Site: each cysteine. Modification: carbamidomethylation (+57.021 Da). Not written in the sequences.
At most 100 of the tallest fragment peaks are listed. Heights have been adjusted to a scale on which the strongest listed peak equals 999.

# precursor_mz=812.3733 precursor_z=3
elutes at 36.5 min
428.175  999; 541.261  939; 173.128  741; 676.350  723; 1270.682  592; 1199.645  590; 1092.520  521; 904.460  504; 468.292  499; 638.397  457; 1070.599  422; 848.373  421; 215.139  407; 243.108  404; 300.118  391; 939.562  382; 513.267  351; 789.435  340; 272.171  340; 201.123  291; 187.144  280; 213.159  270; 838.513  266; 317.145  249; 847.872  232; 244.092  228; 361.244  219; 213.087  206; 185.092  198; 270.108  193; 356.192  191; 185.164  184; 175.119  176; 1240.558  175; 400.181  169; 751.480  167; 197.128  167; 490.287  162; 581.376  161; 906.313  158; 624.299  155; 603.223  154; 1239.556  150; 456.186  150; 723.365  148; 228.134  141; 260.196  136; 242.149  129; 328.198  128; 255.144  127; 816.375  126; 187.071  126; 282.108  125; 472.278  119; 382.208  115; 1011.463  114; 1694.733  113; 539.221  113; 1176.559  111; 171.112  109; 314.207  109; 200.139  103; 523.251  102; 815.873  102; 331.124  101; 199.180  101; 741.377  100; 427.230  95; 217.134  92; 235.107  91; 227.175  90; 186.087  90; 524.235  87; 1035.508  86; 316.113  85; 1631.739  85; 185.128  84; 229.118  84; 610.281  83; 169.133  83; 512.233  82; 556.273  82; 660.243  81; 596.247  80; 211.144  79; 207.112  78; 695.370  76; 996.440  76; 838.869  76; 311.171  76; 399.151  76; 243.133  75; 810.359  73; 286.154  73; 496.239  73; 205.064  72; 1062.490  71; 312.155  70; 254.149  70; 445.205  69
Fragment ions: y2 260.196; y3 361.244; y4 490.287; y6 676.350; y7 789.435; y8 904.460; y9 1035.508; y10 1092.520; y11 1239.556; y15 1694.733; y15^2 847.872; b2 201.123; b7 741.377; y4-18 472.278; y15-64^2 815.873; y15-18^2 838.869; b6-18 610.281; b7-18 723.365; a2 173.128; int PDG 270.108; int PSD-18 282.108; int PSD 300.118; int GEE 316.113; int SDQ 331.124; int PSDQ 428.175; int PDGW 456.186; int PSDQI 541.261; int PDGWM(ox) 603.223; int PDGWM(ox)G 660.243; y15-64^2 iso1 816.375; y15^2 iso1 848.373; y11 iso1 1240.558
Proposed peptides: {"TVPSDQIPDGWM(ox)GMDIGEETIK": 0.99}
Formula: C104H163N25O38S2 | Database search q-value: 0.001 | Protein's organism: Acetivibrio thermocellus | Observed mass: 2434.098 Da | Order not fixed by the main ion series: T1-V2, P3-I7, P8-W11, G17-E18, I21-K22

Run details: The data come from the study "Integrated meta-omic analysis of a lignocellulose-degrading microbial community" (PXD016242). Recorded for this sample: organism: SEM1b microbial consortium (Ruminiclostridium thermocellum, Coprothermobacter proteolyticus, Methanothermobacter thermautotrophicus and others); material: cells from culture; medium: spruce cellulose medium; time: 18 h. Enzyme used for proteolysis: trypsin. Note that the data were acquired on Q Exactive with HCD fragmentation.